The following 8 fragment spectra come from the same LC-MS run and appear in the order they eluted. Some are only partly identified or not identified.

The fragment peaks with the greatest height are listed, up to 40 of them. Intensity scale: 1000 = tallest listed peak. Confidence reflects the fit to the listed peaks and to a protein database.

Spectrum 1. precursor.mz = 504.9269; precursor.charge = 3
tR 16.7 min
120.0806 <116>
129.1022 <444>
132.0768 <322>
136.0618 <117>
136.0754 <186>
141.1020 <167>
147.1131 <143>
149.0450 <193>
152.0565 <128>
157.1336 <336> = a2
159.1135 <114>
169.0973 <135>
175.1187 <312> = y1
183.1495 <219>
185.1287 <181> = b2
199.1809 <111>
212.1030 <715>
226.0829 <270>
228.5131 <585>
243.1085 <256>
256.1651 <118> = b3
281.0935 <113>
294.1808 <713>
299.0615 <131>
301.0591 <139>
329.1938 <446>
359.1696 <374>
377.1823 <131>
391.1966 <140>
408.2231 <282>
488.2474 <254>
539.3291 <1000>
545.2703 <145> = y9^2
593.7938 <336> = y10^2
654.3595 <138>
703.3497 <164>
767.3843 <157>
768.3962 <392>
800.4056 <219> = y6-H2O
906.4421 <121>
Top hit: ALAAPAAEEK(+57.02)EEAR
ID confidence: less likely, 15%
Alternative assignments: ALAAPAAEE(+57.02)KEEAR (less likely, 5%); ALAAPAAEEKE(+57.02)EAR (less likely, 5%); ALAAPAAEEKEE(+57.02)AR (less likely, 5%)

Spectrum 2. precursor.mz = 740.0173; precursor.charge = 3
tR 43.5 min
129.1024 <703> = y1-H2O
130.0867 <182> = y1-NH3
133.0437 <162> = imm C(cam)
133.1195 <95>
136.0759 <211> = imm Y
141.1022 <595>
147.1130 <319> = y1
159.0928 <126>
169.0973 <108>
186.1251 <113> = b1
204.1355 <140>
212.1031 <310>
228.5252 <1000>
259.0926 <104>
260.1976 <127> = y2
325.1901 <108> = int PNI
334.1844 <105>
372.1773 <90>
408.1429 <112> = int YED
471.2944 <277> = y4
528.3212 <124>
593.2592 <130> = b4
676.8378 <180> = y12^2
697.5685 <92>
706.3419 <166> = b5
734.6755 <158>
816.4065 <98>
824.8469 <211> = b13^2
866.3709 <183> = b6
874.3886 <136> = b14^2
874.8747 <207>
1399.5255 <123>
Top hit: (+57.02)-KYEDIC(+57.02)PSTHNMDVPNIK
ID confidence: less likely, 25%
Alternative assignments: K(+57.02)YEDIC(+57.02)PSTHNMDVPNIK (less likely, 15%)

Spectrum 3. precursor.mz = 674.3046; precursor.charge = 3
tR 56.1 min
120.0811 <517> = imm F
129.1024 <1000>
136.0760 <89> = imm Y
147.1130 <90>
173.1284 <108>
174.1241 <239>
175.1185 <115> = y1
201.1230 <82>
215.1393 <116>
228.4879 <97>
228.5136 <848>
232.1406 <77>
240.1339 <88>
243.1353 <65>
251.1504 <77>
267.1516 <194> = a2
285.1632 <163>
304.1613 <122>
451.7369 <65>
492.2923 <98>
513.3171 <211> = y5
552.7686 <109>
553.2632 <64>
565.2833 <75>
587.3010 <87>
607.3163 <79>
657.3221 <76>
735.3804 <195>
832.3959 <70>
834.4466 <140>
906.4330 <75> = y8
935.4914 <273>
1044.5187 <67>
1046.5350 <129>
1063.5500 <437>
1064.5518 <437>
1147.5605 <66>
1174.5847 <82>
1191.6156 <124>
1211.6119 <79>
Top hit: FFDANYDGK(+57.02)DYDPVAAR
ID confidence: less likely, 15%
Alternative assignments: (+57.02)-FFDANYDGKDYDPVAAR (less likely, 10%); FFDANYD(+57.02)GKDYDPVAAR (less likely, 5%); FFD(+57.02)ANYDGKDYDPVAAR (less likely, 5%)

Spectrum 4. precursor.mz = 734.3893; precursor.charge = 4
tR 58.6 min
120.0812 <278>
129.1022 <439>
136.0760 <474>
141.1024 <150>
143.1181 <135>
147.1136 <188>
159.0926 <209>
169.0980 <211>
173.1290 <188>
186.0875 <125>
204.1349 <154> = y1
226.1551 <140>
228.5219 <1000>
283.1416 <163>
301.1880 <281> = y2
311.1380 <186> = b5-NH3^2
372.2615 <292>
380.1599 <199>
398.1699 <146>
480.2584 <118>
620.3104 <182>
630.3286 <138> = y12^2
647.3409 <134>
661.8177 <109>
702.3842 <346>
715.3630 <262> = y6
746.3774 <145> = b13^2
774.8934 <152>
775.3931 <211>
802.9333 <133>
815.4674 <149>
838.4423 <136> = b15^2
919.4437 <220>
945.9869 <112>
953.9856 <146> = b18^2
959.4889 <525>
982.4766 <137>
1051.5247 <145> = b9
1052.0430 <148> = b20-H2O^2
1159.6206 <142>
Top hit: KNHEEEVKGLQAQIASSGLTVEVDAPK(+57.02)
ID confidence: less likely, 30%

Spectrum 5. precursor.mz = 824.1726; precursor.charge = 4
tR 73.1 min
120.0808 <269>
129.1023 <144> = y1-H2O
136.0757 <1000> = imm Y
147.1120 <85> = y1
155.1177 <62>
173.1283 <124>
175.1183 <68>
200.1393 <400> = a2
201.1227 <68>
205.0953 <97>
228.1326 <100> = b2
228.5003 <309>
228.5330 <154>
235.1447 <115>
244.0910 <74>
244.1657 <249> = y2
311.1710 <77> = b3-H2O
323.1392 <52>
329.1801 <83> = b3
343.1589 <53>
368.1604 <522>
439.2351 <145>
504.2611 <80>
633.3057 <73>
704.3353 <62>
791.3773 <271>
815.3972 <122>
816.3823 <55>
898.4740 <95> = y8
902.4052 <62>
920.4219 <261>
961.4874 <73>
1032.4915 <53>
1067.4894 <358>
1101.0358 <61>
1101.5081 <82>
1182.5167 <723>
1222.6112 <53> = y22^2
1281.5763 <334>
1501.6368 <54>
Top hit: (+57.02)-GITVTAYSPLGSPDRPWAKPEDPSLLEDPK
ID confidence: less likely, 25%

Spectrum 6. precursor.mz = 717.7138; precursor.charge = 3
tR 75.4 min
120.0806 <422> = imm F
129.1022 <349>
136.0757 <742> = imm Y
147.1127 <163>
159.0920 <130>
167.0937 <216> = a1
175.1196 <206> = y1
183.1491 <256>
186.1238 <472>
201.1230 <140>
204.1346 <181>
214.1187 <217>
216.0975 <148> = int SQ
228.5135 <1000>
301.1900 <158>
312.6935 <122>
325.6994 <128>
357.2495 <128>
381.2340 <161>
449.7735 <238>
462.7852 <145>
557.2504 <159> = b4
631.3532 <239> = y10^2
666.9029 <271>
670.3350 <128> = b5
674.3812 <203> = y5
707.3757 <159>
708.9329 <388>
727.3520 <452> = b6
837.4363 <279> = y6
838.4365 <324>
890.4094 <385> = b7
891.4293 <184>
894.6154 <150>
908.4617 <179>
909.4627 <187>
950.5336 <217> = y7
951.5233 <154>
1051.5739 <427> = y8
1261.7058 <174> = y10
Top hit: H(+57.02)SQFIGYPITLYLEKER
ID confidence: about even, 45%
Alternative assignments: (+57.02)-HSQFIGYPITLYLEKER (less likely, 10%); (+57.02)-HSQFLGYPITLYLEKER (less likely, 10%)

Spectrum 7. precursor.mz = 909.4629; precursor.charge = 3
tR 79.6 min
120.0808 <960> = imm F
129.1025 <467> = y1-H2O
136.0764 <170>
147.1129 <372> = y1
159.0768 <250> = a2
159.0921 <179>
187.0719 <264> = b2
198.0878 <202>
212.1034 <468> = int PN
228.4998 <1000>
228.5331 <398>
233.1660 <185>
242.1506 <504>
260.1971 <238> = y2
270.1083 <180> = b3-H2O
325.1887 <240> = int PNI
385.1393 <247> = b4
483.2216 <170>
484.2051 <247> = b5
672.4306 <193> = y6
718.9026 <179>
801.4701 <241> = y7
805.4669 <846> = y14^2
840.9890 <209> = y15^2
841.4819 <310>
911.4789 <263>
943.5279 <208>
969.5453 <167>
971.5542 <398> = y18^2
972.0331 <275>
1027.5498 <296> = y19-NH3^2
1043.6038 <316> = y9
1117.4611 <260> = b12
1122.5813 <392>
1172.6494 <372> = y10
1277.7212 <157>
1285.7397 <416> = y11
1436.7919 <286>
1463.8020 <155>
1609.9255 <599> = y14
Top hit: DATN(-17.03)VGDEGGFAPNILENKEGLELLK
ID confidence: less likely, 35%

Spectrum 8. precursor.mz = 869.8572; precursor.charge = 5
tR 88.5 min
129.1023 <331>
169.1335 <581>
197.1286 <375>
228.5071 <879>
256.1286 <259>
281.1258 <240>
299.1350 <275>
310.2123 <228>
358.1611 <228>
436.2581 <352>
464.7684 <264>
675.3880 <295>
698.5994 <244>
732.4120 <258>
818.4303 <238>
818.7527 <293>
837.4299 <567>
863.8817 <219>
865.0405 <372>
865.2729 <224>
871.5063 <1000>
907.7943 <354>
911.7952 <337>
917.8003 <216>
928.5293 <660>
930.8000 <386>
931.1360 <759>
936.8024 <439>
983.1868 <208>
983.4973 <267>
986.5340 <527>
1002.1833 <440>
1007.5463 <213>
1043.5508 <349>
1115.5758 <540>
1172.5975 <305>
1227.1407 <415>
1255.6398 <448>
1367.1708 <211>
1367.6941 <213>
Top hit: no reliable match

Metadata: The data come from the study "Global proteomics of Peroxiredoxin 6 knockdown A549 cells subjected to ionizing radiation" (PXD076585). Sampled organism(s): Homo sapiens. The sample: strain: A549; material: cells. Proteolysis was carried out with trypsin. Instrument and fragmentation method: Orbitrap Exploris 480, HCD.